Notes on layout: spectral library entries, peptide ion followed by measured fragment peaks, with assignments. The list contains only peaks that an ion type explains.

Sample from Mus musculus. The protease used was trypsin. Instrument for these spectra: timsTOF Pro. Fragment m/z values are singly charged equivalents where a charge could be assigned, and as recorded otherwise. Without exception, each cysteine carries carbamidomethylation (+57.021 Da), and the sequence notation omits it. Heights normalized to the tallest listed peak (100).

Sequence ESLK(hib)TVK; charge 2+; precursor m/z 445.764
246.1798	11	y2
272.1797	4	y4-H2O^2
312.1530	6	b3-H2O
329.2191	4	y3-H2O
347.2289	96	y3
526.2867	48	b4-H2O
543.3511	28	y4-H2O
561.3626	76	y4
627.3337	23	b5-H2O
656.4324	13	y5-H2O
674.4437	100	y5
761.4736	33	y6
890.5166	86	parent
Probability: 90%

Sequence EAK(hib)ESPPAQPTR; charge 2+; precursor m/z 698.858
356.1936	7	y3-NH3
383.7172	5	y7^2
397.2074	15	b3-H2O
415.2170	10	b3
501.2743	5	y4
526.2526	19	b4-H2O
544.2604	13	b4
572.3209	4	y5
613.2819	17	b5-H2O
631.2929	38	b5
669.3655	16	y6
710.3453	3	b6-H2O
766.4189	100	y7
825.4109	6	b7
853.4540	50	y8
878.4268	5	b8-H2O
964.4698	6	y9-H2O
982.4969	60	y9
1006.4843	5	b9-H2O
1024.4973	15	b9
1196.6279	17	y10
Probability: 90%